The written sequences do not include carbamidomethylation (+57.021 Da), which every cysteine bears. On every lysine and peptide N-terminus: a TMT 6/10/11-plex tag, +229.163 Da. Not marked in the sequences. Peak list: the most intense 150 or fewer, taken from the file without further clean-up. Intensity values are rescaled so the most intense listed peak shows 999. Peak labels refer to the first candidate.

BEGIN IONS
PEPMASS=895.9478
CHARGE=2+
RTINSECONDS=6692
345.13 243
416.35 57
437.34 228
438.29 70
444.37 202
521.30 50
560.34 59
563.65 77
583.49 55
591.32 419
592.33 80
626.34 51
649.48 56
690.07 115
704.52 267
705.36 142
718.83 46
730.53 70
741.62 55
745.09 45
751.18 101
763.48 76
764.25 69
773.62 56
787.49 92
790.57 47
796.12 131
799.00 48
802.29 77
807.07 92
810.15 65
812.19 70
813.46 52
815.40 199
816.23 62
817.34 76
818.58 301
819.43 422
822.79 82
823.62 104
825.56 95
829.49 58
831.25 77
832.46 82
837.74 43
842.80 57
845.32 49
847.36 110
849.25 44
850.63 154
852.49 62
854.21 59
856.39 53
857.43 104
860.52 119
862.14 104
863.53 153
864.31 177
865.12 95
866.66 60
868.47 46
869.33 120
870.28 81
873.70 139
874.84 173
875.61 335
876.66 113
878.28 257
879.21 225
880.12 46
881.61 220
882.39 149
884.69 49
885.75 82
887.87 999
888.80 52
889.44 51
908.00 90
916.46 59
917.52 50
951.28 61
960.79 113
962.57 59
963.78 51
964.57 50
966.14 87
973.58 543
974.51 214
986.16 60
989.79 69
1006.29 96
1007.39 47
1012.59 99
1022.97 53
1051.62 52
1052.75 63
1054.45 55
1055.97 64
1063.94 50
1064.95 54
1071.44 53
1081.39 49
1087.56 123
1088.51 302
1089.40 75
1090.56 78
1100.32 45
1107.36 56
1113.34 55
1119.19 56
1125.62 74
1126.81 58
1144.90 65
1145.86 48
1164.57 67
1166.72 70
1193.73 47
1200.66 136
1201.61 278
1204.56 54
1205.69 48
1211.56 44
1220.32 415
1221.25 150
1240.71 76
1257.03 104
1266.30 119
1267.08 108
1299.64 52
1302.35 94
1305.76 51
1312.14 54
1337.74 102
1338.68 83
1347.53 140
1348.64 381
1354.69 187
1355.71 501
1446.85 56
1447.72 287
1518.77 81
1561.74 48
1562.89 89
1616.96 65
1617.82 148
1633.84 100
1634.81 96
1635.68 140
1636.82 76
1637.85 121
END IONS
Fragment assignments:
| m/z | ion |
|---|---|
| 437.34 | y3+ +YVR |
| 829.49 | y6+ +YND |
| 916.46 | y7+ +S |
| 973.58 | y8+ +G |
| 1087.56 | y9+ +N |
| 1200.66 | y10+ +L |
| 1446.85 | y12+ +VF |
| 444.37 | b2+ +DV |
| 591.32 | b3+ +F |
| 704.52 | b4+ +L |
| 818.58 | b5+ +N |
| 875.61 | b6+ +G |
| 962.57 | b7+ +S |
| 1125.62 | b8+ +Y |
| 1354.69 | b10+ +ND |
| 1616.96 | b12+ +YV |
| 649.48 | y5-NH3+ |
| 1337.74 | b10-NH3+ |
| 416.35 | a2+ |
| 790.57 | a5+ |
| 887.87 | precursor-NH3++ |
| 438.29 | y3+ isotope |
| 592.33 | b3+ isotope |
| 705.36 | b4+ isotope |
| 876.66 | b6+ isotope |
| 974.51 | y8+ isotope |
| 1126.81 | b8+ isotope |
| 1338.68 | b10-NH3+ isotope |
Proposed peptide: DVFLNGSYNDYVR (99%)
PTMs: only the fixed ones; Molecular formula: C78[13C]4H120N19[15N]O25; Calculated mass: 1789.8838 Da; Precursor error: -1.5 ppm; Bond coverage: 10 of 12; Protein match: YTH domain-containing protein 1 (YTHDC1, Q96MU7); Measured neutral mass: 1789.881 Da; Residues the ladder does not order: N9-D10, Y11-V12

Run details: The sample derives from Homo sapiens. Digestion: trypsin. Spectra were acquired by CID fragmentation; the instrument was Orbitrap Fusion Lumos. Fragments were measured at unit resolution, so match them within 0.5 m/z.